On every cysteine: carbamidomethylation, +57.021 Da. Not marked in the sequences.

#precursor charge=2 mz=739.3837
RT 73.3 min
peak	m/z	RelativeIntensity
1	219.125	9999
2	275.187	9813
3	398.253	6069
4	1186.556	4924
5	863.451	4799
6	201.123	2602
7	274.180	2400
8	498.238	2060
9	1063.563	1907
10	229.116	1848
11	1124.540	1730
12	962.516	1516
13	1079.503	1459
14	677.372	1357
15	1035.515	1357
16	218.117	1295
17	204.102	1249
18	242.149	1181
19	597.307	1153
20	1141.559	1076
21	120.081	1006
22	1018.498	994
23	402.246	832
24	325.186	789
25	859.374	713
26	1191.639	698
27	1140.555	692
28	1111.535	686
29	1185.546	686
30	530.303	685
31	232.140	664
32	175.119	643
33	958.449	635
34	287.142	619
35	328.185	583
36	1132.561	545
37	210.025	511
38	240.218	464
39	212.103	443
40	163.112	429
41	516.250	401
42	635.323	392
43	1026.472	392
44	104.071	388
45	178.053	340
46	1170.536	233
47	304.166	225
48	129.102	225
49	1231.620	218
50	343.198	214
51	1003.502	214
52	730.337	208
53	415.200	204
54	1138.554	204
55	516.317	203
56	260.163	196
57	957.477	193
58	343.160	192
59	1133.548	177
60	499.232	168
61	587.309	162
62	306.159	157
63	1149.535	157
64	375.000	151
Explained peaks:
y(1) 175.119
y(2) 232.140
y(4) 402.246
y(5) 530.303
y(6) 677.372
y(7) 863.451
y(8) 962.516
y(9) 1063.563
b(2) 287.142
b(3) 415.200
b(4) 516.250
b(9) 1133.548
y(10)-H2O 2+ 587.309
b(4)-H2O 498.238
b(5)-H2O 597.307
int. LQT-H2O 325.186
int. LQT 343.198
immonium F 120.081
Proposed peptide: (ac)-MLQTVWFQGLGR (almost certain)
Chemical formula: C68H104N18O17S; Mass error: -1.3 ppm; Matched intensity: 24%; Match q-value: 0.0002; Precursor neutral mass: 1476.753 Da; Stretches of unproven order: M1-L2

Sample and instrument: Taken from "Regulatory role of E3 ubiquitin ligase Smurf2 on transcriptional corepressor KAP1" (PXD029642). Sample species: Homo sapiens. HEK293T cells co-transfected (PEI); NP-40 lysis; anti-FLAG (or anti-MYC) immunoprecipitation; urea elution; LC-MS/MS on Q Exactive; Proteome Discoverer searches including GlyGly (ubiquitin remnant) and phospho modifications. Proteolysis was carried out with trypsin. Instrument: Q Exactive, HCD.